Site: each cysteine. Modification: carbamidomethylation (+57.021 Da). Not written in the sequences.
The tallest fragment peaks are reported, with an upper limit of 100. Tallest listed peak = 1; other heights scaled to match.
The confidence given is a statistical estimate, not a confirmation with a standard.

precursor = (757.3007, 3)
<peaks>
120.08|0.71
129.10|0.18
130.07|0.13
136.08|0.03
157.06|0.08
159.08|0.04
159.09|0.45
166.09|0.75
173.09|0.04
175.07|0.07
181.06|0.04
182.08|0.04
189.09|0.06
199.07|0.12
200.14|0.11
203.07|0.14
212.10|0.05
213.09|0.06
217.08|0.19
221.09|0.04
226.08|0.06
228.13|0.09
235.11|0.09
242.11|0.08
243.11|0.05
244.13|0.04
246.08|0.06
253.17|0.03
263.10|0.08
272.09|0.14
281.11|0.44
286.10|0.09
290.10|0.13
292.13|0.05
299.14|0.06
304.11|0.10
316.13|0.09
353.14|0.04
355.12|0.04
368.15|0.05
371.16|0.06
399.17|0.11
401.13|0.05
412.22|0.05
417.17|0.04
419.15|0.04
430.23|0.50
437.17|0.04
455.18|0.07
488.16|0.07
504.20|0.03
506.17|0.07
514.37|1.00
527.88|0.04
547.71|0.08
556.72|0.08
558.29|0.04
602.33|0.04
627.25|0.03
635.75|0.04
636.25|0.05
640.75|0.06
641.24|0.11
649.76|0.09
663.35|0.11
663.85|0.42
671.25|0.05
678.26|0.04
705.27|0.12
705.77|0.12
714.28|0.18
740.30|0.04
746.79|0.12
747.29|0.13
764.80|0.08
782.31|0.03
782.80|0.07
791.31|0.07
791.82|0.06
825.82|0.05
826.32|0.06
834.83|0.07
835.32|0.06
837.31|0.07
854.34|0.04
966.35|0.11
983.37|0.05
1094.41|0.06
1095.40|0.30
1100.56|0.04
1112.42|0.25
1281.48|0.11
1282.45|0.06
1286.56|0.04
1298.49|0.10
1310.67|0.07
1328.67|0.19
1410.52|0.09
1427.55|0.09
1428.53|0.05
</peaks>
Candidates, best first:
#1 QNSSDHANEEWETASESSDF, probability 90%
Modified residues: none | Cleavages seen: 14 of 19 | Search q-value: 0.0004 | Protein: Protein PRRC2B (PRRC2B, Q5JSZ5) | Species: Homo sapiens | Neutral mass: 2268.880 Da | Order taken from the database: Q1-N2, D5-A7, S15-E16
Peak identities:
* 166.09 = y1
* 281.11 = y2
* 368.15 = y3
* 455.18 = y4
* 671.25 = y6
* 243.11 = b2
* 417.17 = b4
* 740.30 = b7
* 854.34 = b8
* 983.37 = b9
* 1112.42 = b10
* 556.72 = b10(2+)
* 1298.49 = b11
* 649.76 = b11(2+)
* 1427.55 = b12
* 714.28 = b12(2+)
* 764.80 = b13(2+)
* 263.10 = y2-18
* 437.17 = y4-18
* 226.08 = b2-17
* 399.17 = b4-18
* 837.31 = b8-17
* 966.35 = b9-17
* 1094.41 = b10-18
* 1095.40 = b10-17
* 547.71 = b10-18(2+)
* 1281.48 = b11-17
* 640.75 = b11-18(2+)
* 641.24 = b11-17(2+)
* 1410.52 = b12-17
* 705.27 = b12-18(2+)
* 705.77 = b12-17(2+)
* 791.31 = b14-18(2+)
* 834.83 = b15-18(2+)
* 835.32 = b15-17(2+)
* 157.06 = int. SS-18
* 159.08 = int. AS
* 173.09 = int. TA
* 175.07 = int. SS
* 189.09 = int. SE-28
* 199.07 = int. SE-18
* 203.07 = int. SD
* 217.08 = int. SE
* 272.09 = int. SSD-18
* 286.10 = int. SES-18
* 290.10 = int. SSD
* 304.11 = int. SES
* 316.13 = int. EW
* 120.08 = immonium F
* 159.09 = immonium W

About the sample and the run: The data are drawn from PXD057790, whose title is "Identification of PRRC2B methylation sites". Source species: Homo sapiens. Sample details: strain: HEK 293T; extract: chymotrypsin digest. The proteins underwent chymotrypsin digestion. Fragmentation: HCD; instrument: Q Exactive.